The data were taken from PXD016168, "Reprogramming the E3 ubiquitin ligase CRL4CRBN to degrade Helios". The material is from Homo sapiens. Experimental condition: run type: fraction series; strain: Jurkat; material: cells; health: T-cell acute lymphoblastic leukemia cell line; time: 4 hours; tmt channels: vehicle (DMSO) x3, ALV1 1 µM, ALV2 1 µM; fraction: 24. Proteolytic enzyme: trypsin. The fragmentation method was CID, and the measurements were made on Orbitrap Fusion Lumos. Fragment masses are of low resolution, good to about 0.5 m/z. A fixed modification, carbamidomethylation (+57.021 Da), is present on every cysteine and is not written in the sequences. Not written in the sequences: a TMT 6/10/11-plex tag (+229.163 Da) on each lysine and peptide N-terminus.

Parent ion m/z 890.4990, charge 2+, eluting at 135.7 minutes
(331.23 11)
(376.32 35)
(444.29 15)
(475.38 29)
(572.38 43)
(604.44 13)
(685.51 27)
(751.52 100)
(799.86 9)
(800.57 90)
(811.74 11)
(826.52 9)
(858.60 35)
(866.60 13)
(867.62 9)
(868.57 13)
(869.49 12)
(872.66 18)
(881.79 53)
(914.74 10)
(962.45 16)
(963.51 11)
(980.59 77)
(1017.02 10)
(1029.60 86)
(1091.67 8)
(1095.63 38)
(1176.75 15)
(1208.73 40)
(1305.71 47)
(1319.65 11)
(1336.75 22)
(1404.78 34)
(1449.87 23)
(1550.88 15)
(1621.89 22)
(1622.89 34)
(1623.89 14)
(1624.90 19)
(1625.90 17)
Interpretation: TLQLDNN(+0.98)FEVK (almost certain, 99%)
Elemental formula: C74[13C]8H132N16[15N]2O25 | Calculated monoisotopic mass: 1778.9820 Da | Precursor mass error: +0.8 ppm | Explained intensity: 74% | From protein: Pre-mRNA-processing factor 19 (PRPF19, Q9UMS4) | Organism: Homo sapiens | Residues the ladder does not order: none
Labelled peaks:
376.32 y1
475.38 y2
604.44 y3
751.52 y4
866.60 y5
980.59 y6
1095.63 y7
1208.73 y8
1336.75 y9
1449.87 y10
331.23 b1
444.29 b2
572.38 b3
685.51 b4
800.57 b5
1029.60 b7
1176.75 b8
1305.71 b9
1404.78 b10
1319.65 y9-17
881.79 precursor-18(2+)
867.62 y5 13C